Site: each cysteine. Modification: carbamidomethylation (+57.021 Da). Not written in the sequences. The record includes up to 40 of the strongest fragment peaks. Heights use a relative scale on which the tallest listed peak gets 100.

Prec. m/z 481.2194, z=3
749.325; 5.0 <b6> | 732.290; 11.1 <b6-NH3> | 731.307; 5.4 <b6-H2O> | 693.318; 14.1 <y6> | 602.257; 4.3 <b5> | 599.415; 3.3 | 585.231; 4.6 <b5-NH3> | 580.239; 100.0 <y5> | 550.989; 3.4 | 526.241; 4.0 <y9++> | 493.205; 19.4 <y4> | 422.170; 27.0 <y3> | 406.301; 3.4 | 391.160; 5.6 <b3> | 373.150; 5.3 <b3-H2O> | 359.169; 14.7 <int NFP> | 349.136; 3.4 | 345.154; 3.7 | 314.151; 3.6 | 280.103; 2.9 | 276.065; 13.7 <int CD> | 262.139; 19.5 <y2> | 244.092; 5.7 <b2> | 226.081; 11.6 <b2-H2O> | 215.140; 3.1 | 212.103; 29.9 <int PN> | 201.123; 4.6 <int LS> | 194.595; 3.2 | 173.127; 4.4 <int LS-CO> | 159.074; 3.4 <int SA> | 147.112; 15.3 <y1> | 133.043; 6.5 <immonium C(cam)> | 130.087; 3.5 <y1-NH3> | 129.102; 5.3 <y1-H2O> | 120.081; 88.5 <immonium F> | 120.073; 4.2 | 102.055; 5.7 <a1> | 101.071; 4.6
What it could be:
- ENFPNFLSACDK - confident
Modifications: only the fixed ones
Formula: C63H92N16O21S
Monoisotopic mass: 1440.6344 Da
Mass error: +1.4 ppm
Cleavages seen: 9 of 11
Neutral mass: 1440.636 Da

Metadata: Species sampled: Homo sapiens. Sample details: material: colorectal tissue, microdissected cells (FFPE); clinical group: cancer. Protein cleavage by trypsin. Dissociation method: HCD.